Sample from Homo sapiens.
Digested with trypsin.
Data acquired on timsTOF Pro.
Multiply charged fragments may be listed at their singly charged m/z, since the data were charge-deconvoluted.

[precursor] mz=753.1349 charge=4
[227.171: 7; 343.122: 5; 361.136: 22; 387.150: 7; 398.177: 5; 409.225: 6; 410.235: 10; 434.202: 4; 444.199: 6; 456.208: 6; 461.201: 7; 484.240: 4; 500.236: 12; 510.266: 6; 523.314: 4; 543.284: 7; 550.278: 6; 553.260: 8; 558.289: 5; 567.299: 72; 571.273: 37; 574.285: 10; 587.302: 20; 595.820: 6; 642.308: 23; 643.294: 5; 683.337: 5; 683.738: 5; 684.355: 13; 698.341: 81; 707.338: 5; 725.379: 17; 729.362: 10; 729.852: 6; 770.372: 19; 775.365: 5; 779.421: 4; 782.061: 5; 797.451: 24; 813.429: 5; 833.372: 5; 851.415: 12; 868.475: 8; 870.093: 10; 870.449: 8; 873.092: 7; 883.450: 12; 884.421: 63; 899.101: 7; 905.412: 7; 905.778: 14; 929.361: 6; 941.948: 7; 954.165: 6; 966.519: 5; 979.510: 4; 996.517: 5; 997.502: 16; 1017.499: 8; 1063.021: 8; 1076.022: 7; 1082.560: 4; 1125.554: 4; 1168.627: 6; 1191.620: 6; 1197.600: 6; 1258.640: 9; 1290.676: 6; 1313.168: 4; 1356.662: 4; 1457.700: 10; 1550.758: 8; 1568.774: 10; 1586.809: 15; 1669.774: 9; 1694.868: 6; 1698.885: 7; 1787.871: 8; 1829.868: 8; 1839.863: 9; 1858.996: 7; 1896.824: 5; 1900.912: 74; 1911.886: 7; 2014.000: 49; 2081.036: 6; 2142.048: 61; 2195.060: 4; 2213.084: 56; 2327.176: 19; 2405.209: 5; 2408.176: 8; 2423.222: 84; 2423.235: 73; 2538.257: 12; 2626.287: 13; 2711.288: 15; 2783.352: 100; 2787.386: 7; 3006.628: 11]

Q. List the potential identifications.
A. LLASSDPLAQIAEDKPYAELWMGTHPR
Conf.: secure
Runners-up: n/a

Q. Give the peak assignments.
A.
ion	m/z
b2	227.171
int ASSD	361.136
int SSDP	387.150
y3	409.225
y7-NH3++	434.202
int PYAE	461.201
y5-NH3	550.278
y5	567.299
int PYAEL	574.285
b6	587.302
b7	684.355
y6	698.341
y12++	729.362
b8-H2O	779.421
b8	797.451
b9	868.475
y7	884.421
y16-H2O++	941.948
b10-NH3	979.510
b10	996.517
y8	997.502
y18-NH3++	1063.021
y10	1197.600
y24++	1356.662
y12	1457.700
y13-NH3	1568.774
y15	1829.868
y16	1900.912
y17	2014.000
y18	2142.048
y19-H2O	2195.060
y19	2213.084
y21-H2O	2405.209
y21	2423.222
y22	2538.257
y25	2783.352

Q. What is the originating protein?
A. Mannose-6-phosphate isomerase (MPI, P34949), residues 30 to 56.